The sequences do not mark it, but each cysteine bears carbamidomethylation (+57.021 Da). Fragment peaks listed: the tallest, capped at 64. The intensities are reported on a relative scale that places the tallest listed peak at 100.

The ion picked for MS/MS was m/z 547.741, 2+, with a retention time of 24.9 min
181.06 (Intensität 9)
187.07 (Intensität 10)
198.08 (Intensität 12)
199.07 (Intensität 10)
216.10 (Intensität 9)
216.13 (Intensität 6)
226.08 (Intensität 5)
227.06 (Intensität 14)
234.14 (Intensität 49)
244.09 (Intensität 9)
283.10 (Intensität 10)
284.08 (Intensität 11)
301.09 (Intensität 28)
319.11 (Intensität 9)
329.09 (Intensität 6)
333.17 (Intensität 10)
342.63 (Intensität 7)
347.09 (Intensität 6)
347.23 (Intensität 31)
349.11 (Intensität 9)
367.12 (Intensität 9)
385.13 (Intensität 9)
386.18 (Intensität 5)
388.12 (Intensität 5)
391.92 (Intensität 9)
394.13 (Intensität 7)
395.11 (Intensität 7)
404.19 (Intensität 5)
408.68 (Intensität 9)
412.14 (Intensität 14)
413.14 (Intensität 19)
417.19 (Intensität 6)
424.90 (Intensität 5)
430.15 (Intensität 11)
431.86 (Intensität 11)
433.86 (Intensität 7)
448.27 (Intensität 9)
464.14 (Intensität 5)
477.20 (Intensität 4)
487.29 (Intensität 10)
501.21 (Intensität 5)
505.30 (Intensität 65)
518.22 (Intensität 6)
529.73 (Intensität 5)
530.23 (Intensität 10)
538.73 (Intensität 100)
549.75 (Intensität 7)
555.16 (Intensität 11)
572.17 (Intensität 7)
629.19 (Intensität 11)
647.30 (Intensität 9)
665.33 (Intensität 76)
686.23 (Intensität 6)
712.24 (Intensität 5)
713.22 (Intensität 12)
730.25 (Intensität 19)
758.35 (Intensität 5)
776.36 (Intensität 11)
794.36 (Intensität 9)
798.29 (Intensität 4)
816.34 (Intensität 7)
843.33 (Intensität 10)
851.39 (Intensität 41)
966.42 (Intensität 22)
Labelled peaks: 538.73 [p-H2O++]; 665.33 [y6]; 505.30 [y5]; 234.14 [y2]; 851.39 [y8]; 347.23 [y3]; 966.42 [y9]; 413.14 [b4-NH3]; 730.25 [b7-H2O]; 227.06 [b2-NH3]; 412.14 [b4-H2O]; 430.15 [b4]; 776.36 [y7-H2O]; 629.19 [b6-H2O]; 284.08 [b3-NH3]; 283.10 [b3-H2O]; 843.33 [b8-H2O]; 333.17 [y6++]; 487.29 [y5-H2O]; 319.11 [int CGT]; 216.10 [a2]; 794.36 [y7]; 244.09 [b2]; 448.27 [y4]; 572.17 [b5-H2O]; 417.19 [y8-H2O++]; 216.13 [y2-H2O]; 226.08 [b2-H2O]
Peptide: QDGECGTLSK, confident
Elemental formula: C42H71N13O19S
Calculated mass: 1093.4710 Da
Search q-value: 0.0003
Source protein: Filaggrin-2 (FLG2, Q5D862)
Position in protein: 21-30
Organism: Homo sapiens
Stretches of unproven order: S9-K10

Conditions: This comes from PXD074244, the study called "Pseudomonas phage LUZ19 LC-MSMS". Sample origin: Pseudomonas phage LUZ19. The enzyme used for digestion was trypsin. MS/MS acquired on impact II.